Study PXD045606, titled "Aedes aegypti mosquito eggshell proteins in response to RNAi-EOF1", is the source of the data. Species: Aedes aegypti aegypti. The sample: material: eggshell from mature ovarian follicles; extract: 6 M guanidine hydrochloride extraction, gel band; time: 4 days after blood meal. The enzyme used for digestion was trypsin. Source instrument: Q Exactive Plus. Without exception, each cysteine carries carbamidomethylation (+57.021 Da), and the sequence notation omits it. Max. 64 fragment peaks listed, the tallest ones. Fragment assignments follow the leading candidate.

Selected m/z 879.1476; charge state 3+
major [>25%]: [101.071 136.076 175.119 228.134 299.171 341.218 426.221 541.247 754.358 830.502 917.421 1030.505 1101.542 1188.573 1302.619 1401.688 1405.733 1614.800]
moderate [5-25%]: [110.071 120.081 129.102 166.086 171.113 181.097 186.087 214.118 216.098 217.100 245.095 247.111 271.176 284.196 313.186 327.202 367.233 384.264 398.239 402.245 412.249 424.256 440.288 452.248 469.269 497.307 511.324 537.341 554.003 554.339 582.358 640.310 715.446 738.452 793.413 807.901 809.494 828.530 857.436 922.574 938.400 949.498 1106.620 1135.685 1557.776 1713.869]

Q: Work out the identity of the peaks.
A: imm(Q) 101.071 | imm(H) 110.071 | imm(Y) 136.076 | b_2 171.113 | y_1 175.119 | int(GQ) 186.087 | int(VN) 214.118 | int(GLG) 228.134 | a_3 271.176 | int(LGL) 284.196 | b_3 299.171 | int(VVN) 313.186 | int(GLGV) 327.202 | int(LGLG) 341.218 | y_4 426.221 | b_5-NH3 452.248 | y_5 541.247 | b_6 582.358 | y_6 640.310 | b_8 738.452 | y_7 754.358 | y_16^2 807.901 | b_9 809.494 | y_17^2 857.436 | y_8 917.421 | b_10 922.574 | y_19^2 949.498 | y_9 1030.505 | y_10 1101.542 | b_13 1135.685 | y_11 1188.573 | y_12 1302.619 | y_13 1401.688 | y_15 1557.776 | y_16 1614.800 | y_17 1713.869

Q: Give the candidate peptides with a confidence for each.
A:
  IGQLGLGVAIVGGVVNSALYNVDGGHR, probability 99%

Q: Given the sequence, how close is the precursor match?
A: The calculated m/z equals 879.1487; accordingly, the error equals -1.2 ppm.

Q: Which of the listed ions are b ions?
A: b2, b3, b6, b8, b9, b10 and b13.